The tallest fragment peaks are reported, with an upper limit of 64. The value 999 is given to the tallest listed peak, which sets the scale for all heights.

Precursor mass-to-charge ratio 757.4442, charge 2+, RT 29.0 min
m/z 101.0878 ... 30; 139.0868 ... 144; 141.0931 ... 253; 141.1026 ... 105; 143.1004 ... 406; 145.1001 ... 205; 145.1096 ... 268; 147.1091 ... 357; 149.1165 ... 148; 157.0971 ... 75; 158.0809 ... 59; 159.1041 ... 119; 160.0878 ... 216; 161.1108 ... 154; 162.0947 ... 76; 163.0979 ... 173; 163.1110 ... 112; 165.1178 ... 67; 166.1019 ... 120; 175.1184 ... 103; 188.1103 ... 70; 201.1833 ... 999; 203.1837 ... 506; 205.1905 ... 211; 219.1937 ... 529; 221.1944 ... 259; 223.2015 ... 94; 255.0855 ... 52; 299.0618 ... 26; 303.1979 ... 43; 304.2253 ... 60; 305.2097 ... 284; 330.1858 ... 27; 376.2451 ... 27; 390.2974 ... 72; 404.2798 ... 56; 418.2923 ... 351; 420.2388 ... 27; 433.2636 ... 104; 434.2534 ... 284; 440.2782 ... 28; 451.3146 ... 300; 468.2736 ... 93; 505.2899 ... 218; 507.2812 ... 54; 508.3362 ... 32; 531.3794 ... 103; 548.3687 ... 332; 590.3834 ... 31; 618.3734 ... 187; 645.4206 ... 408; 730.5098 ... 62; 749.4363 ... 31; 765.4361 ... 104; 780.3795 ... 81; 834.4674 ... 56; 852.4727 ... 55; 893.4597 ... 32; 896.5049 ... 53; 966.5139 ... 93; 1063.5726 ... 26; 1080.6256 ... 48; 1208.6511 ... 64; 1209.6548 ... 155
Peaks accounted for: 451.3146 (y1), 548.3687 (y2), 749.4363 (y4), 896.5049 (y5), 1080.6256 (y7), 434.2534 (b1), 505.2899 (b2), 618.3734 (b3), 765.4361 (b4), 852.4727 (b5), 966.5139 (b6), 1063.5726 (b7), 834.4674 (b5-H2O), 590.3834 (a3), 305.2097 (cleaved tag)
Best match: [+304.2054]-EALFSNPK[+304.2054] - high
Modifications: an iTRAQ 8-plex tag on the N-terminus and an iTRAQ 8-plex tag on K8
Elemental formula: C55[13C]14H112N16[15N]2O19
Monoisotopic mass: 1512.8762 Da
Error: -1.5 ppm
Share of listed intensity explained: 21%
Bond coverage: 7 of 7
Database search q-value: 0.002
Neutral mass: 1512.874 Da

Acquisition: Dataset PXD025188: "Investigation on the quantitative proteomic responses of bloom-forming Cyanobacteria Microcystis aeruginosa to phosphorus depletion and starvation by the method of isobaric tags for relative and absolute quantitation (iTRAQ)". The analysed material came from Microcystis aeruginosa. Experimental condition: strain: FACHB-905; material: cells; medium: BG-11 with varied phosphorus; time: 7 days; mixed conditions: phosphorus 5.4 mg/L (2 replicates), 0.054 mg/L (3 replicates), 0 mg/L (3 replicates); fraction: SCX fraction 8. Enzyme used for proteolysis: trypsin. MS/MS on Q Exactive HF, fragmentation by HCD.